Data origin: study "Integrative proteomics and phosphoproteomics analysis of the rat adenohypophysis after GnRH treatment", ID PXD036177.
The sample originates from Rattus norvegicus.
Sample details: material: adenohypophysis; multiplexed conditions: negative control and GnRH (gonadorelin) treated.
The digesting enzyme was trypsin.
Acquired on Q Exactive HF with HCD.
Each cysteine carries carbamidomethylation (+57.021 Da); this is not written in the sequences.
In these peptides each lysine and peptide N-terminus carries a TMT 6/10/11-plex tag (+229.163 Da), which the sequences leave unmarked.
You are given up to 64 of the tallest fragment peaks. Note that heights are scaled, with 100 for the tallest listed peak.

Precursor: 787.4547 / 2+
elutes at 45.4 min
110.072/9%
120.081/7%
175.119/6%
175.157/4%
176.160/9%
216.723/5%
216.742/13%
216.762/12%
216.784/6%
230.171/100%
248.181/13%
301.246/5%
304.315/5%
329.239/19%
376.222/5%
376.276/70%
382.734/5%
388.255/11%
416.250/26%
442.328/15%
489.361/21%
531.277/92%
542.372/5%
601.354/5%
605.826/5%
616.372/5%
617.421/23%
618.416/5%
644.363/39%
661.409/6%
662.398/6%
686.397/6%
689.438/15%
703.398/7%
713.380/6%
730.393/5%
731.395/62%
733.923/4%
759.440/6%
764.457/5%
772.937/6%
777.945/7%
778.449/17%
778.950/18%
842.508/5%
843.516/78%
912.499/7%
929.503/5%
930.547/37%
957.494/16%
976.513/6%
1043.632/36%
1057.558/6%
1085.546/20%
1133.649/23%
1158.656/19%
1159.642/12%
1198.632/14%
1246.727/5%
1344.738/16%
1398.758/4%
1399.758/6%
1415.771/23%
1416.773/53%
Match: WDLSPEQIK (confidence 99%)
Calculated monoisotopic mass: 1572.8917 Da
Explained intensity: 65%
Bonds covered: 7 of 8
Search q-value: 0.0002
From protein: Neurolysin, mitochondrial (Nln, P42676)
Organism: Rattus norvegicus
Residues whose order the peaks leave open: P5-E6
Identified fragments:
230.171	tag ion
531.277	b2
843.516	y5
376.276	y1
731.395	b4
644.363	b3
930.547	y6
1043.632	y7
416.250	b1
617.421	y3
489.361	y2
1085.546	b7
1158.656	y8
778.950	parent-H2O 2+ isotope
778.449	parent-H2O 2+
957.494	b6
1198.632	b8
388.255	a1
703.398	a4
713.380	b4-H2O
1057.558	a7
616.372	a3